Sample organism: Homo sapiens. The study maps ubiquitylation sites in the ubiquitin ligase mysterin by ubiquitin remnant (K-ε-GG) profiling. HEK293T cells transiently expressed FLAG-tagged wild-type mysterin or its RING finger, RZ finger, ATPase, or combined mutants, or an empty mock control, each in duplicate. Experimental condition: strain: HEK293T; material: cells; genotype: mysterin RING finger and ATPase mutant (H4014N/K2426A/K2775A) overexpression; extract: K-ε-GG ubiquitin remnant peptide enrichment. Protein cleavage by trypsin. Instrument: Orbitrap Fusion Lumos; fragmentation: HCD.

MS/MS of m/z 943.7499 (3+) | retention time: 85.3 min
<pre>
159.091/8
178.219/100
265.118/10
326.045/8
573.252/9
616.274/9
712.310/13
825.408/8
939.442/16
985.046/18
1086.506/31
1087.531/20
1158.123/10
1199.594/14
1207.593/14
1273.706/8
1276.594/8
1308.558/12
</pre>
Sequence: NEK(+114.04)C(+57.02)NENYTTDFIFNLYSEEGK, about even, 60%
Measured neutral mass: 2828.228 Da
Labelled peaks:
- 712.310: y6
- 825.408: y7
- 939.442: y8
- 1086.506: y9
- 1199.594: y10